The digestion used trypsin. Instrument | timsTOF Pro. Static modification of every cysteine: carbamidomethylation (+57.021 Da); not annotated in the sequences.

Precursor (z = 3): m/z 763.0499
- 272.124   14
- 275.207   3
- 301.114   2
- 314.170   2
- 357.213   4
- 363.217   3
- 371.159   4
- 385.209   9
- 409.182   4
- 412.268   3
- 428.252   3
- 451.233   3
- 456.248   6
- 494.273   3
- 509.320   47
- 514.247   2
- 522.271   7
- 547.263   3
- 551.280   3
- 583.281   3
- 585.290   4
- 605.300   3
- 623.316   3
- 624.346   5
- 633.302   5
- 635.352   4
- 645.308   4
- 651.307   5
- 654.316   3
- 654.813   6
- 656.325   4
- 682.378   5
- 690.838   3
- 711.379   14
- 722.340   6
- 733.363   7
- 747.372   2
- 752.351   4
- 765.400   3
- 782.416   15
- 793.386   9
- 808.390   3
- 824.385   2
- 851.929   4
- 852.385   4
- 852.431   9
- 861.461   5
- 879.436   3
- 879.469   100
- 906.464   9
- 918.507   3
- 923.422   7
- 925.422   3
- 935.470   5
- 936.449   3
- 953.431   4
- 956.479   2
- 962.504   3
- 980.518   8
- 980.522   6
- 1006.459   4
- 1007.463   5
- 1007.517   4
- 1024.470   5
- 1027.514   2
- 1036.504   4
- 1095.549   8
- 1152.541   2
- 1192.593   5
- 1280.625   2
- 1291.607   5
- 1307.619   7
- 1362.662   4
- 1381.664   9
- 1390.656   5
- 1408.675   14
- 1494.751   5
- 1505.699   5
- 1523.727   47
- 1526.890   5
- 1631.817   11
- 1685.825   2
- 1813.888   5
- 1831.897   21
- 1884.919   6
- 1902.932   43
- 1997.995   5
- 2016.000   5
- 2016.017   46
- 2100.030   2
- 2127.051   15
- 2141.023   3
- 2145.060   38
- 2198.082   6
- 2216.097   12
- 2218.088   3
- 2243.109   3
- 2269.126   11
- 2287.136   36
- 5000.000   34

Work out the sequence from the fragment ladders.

Precursor m/z = 763.0499, charge = 3+, neutral mass = 2286.128 Da.

y series, reading in from the C-terminus, initial value water plus a proton (19.018):
y2 275.207: +256.189 = a gap consistent with K + K
y3 412.268: +137.061 = H
y4 509.320: +97.052 = P
y5 624.346: +115.026 = D
y6 711.379: +87.033 = S
y7 782.416: +71.037 = A
y8 879.469: +97.053 = P
y9 980.518: +101.049 = T
y10 1095.549: +115.031 = D
y12 1280.625: +185.076 = a gap consistent with A + N, or G + Q
y13 1381.664: +101.039 = T
y14 1494.751: +113.087 = L/I
y15 1631.817: +137.066 = H
y17 1831.897: +200.080 = a gap consistent with A + E
y18 1902.932: +71.035 = A
y19 2016.017: +113.085 = L/I
y20 2145.060: +129.043 = E
y21 2216.097: +71.037 = A
MH+ - last y ion: 71.04 = A

b ions, from the N-terminus, starting at a proton (1.007):
b 272.124: +271.117 = a gap consistent with D + R
b 385.209: +113.085 = L/I
b 456.248: +71.039 = A
b 585.290: +129.042 = E
b 656.325: +71.035 = A
b 793.386: +137.061 = H
b 906.464: +113.078 = L/I
b 1007.517: +101.053 = T
b 1192.593: +185.076 = a gap consistent with A + N, or G + Q
b 1307.619: +115.026 = D
b 1408.675: +101.056 = T
b 2141.023: +732.348 = residues not identified by this step
Last b ion to whole peptide (MH+, less water): 128.10 = K

Given the precursor mass, the b ion at 2141.023 and the y ion at 275.207 break bonds that are 128.09 apart: K

What the steps support is AAELAEAHLT[185.076]DTPASDPHKK; they leave the rest open. I and L are not distinguished.

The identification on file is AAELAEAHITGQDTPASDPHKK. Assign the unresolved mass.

Gap 185.076 -> GQ (185.080)
Whole peptide: calculated 2286.124 Da, measured 2286.128.

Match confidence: near certain, 99%
Fragment annotation: 275.21 is y2, 412.27 is y3, 509.32 is y4, 624.35 is y5, 711.38 is y6, 782.42 is y7, 879.47 is y8, 980.52 is y9, 1095.55 is y10, 1280.63 is y12, 1381.66 is y13, 1494.75 is y14, 1631.82 is y15, 851.93 is y16^2, 1831.90 is y17, 1902.93 is y18, 2016.02 is y19, 2145.06 is y20, 2216.10 is y21, 272.12 is b3, 385.21 is b4, 456.25 is b5, 585.29 is b6, 656.33 is b7, 793.39 is b8, 906.46 is b9, 1007.52 is b10, 1192.59 is b12, 1307.62 is b13, 654.32 is b13^2, 1408.68 is b14, 2141.02 is b21, 861.46 is y8-H2O, 962.50 is y9-H2O, 1685.83 is y16-NH3, 1813.89 is y17-H2O, 1884.92 is y18-H2O, 1998.00 is y19-H2O, 2127.05 is y20-H2O, 2198.08 is y21-H2O, 645.31 is b13-H2O^2, 1390.66 is b14-H2O, 357.21 is a4, 428.25 is a5, 2287.14 is precursor, 301.11 is int GQD, 314.17 is int AEL, 363.22 is int PHK, 371.16 is int PASD, 409.18 is int AEAH, 451.23 is int EAHI, 852.43 is y16^2 13C